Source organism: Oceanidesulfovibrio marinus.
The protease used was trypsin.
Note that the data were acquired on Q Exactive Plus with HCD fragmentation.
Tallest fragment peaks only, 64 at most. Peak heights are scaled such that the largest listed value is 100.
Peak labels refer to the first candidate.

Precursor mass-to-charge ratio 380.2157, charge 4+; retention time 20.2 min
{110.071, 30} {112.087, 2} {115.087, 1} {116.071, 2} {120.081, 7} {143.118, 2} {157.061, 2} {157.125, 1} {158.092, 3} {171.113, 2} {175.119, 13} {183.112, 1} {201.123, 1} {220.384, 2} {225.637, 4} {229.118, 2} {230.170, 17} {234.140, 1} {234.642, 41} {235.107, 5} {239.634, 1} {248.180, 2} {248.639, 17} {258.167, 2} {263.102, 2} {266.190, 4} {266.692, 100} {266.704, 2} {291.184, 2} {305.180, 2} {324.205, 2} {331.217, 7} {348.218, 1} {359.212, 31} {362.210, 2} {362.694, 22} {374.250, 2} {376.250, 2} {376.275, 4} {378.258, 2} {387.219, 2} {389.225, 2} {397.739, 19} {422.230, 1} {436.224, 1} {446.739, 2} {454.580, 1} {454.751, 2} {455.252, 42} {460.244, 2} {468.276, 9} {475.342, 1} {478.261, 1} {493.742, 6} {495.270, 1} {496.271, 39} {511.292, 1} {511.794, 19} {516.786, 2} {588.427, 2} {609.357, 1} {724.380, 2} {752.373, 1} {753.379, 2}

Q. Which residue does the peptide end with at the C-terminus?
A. Arginine (R).

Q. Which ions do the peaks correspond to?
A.
175.119: y1+
266.692: y2++
324.205: y3++
397.739: y4++
455.252: y5++
511.794: y6++
387.219: y7+++
359.212: b1+
496.271: b2+
248.639: b2++
609.357: b3+
305.180: b3++
724.380: b4+
362.694: b4++
436.224: b5++
493.742: b6++
158.092: y1-NH3+
389.225: y4-NH3++
446.739: y5-NH3++
478.261: b2-H2O+
239.634: b2-H2O++
331.217: a1+
468.276: a2+
201.123: int. LD-CO
229.118: int. LD
235.107: int. DF-CO
263.102: int. DF
110.071: H immonium
112.087: R-NH3 immonium
120.081: F immonium
230.170: intact tag

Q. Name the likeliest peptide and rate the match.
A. [TMT6plex]-EHLDFDK[TMT6plex]R [highly likely, 90%]